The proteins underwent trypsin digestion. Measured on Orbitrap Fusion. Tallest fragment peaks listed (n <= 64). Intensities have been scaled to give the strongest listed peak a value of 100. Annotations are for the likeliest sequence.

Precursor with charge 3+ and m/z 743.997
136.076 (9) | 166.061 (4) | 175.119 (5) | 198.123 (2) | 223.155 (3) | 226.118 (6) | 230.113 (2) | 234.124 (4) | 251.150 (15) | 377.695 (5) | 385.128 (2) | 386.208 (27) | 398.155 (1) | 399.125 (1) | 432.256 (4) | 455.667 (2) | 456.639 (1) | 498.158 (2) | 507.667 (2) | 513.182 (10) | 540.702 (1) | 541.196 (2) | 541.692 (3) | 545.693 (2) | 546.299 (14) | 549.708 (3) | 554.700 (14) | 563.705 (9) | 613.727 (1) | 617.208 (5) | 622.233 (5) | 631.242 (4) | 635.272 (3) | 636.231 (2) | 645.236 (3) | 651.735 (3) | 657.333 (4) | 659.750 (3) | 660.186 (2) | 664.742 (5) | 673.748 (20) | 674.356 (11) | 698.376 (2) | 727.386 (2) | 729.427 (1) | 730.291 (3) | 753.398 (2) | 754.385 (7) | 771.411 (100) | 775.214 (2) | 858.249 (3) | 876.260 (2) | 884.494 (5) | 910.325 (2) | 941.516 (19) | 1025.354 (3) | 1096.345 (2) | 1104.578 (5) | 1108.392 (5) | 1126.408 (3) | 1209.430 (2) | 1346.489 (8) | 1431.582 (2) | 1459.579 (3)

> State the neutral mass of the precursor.
2228.969 Da, obtained as 3 × (m/z − 1.00728).

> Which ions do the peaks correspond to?
771.411 y7; 386.208 y7^2+; 673.748 b11^2+; 941.516 y9; 251.150 b2; 554.700 b9-18^2+; 546.299 y5; 674.356 y6; 513.182 b8^2+; 563.705 b9^2+; 136.076 Imm-Y; 1346.489 b11; 754.385 y7-17; 226.118 int PQ; 1108.392 b9-18; 884.494 y8; 175.119 y1; 664.742 b11-18^2+; 1104.578 y10; 377.695 y7-17^2+; 432.256 y4; 657.333 y6-17; 1126.408 b9; 1459.579 b12; 645.236 b10^2+; 730.291 b12^2+; 635.272 b5; 1025.354 b8; 223.155 a2; 636.231 b10-18^2+; 455.667 b7^2+; 910.325 b7; 198.123 int PQ-28; 385.128 int HC[Carbamidomethyl]S; 1431.582 a12; 753.398 y7-18; 398.155 b6^2+

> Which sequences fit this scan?
- LHC[Carbamidomethyl]SHC[Carbamidomethyl]DDTYGLPQNGTVR (99%)

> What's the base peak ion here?
At m/z 771.411 the ion is y7, which denotes the last 7 residues (PQNGTVR), charge 1+.

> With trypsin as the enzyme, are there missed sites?
No missed cleavages.